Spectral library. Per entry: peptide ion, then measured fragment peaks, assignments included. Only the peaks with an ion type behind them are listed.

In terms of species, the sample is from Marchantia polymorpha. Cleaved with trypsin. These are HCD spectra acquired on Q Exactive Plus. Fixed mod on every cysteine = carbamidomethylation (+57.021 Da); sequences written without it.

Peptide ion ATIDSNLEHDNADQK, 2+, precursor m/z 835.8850
101.071 8 imm. Q
129.102 40 y1-H2O
130.086 18 y1-NH3
145.097 24 a2
147.113 34 y1
173.092 50 b2
229.118 13 ID internal
257.160 52 y2-H2O
258.144 79 y2-NH3
268.165 36 b3-H2O
275.171 80 y2
317.109 8 DSN internal
330.165 11 TID internal
390.197 22 y3
401.202 22 b4
430.193 8 IDSN internal
461.234 12 y4
575.279 39 y5
584.265 12 b6-H2O
635.785 49 y11^2+
684.786 11 y12-NH3^2+
690.302 34 y6
693.299 37 y12^2+
697.349 8 b7-H2O
715.362 10 b7
741.331 9 y13-NH3^2+
749.841 54 y13^2+
800.365 24 y14^2+
826.877 36 parent-H2O^2+
827.366 100 y7
938.391 12 y8-H2O
956.405 51 y8
981.462 9 b9
1069.485 32 y9
1096.495 16 b10
1183.534 22 y10
1253.540 8 y11-NH3
1270.561 33 y11
1281.569 17 b12
1367.577 7 y12-H2O
1368.566 13 y12-NH3
1378.572 8 b13-H2O
1379.566 10 b13-NH3
1385.592 45 y12
1396.596 72 b13
1498.668 13 y13
1524.648 10 b14
1525.656 11 b14 M+1
Est. probability: 0.99

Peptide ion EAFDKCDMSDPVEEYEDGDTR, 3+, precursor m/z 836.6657
102.055 10 a1
104.053 10 imm. M
120.081 24 imm. F
136.075 29 imm. Y
169.133 53 PV-CO internal
173.093 13 a2
175.118 14 y1
183.076 7 b2-H2O
197.128 32 PV internal
201.086 20 b2
259.093 12 EE internal
276.166 97 y2
312.156 7 DPV internal
326.171 24 PVE internal
448.213 32 y4
455.214 13 PVEE internal
563.241 39 y5
600.221 13 b10^2+
639.744 9 b11-H2O^2+
646.279 7 y11-H2O^2+
648.749 7 b11^2+
655.280 33 y11^2+
674.271 7 y6-H2O
692.281 57 y6
848.315 17 b7-H2O
855.347 67 y7
984.389 52 y8
997.368 8 b8
1084.401 7 b9
1095.416 18 y9-H2O
1113.428 100 y9
1181.422 42 b10-H2O
1199.432 58 b10
1212.498 13 y10
1309.547 16 y11
Est. probability: 0.99

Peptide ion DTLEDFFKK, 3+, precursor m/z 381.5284
102.055 15 imm. E
120.081 100 imm. F
129.102 82 y1-H2O
130.086 18 y1-NH3
147.112 29 y1
187.144 32 TL-CO internal
189.086 84 a2
197.128 24 TL-H2O internal
199.070 14 b2-H2O
211.640 4 y3^2+
215.138 55 TL internal
217.081 23 b2
225.123 9 LE-H2O internal
227.065 5 ED-H2O internal
235.106 6 DF-CO internal
243.132 19 LE internal
245.076 9 ED internal
257.196 8 y2-H2O
263.102 12 DF internal
275.206 31 y2
276.169 26 FK internal
285.174 17 y4^2+
312.154 7 b3-H2O
342.690 9 y5^2+
358.159 9 LED internal
374.133 4 EDF-H2O internal
392.144 12 EDF internal
398.203 73 y6-H2O^2+
407.209 15 y6^2+
410.170 3 DFF internal
422.274 27 y3
423.234 4 FFK internal
463.751 22 y7^2+
569.341 24 y4
684.368 49 y5
795.398 9 y6-H2O
813.410 53 y6
Est. probability: 0.99

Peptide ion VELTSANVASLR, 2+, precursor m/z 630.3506
102.056 9 imm. E
175.118 11 y1
187.144 7 LT-CO internal
189.087 3 TS internal
197.128 3 LT-H2O internal
201.123 52 a2
215.139 15 LT internal
229.117 100 b2
342.200 10 b3
375.233 10 y3
446.271 22 y4
507.289 4 y10-H2O^2+
545.338 9 y5
621.340 3 parent-H2O^2+
659.382 24 y6
730.418 27 y7
817.450 66 y8
900.478 3 y9-H2O
918.497 81 y9
1013.570 4 y10-H2O
1031.581 53 y10
1142.604 3 y11-H2O
1160.618 6 y11
Est. probability: 0.99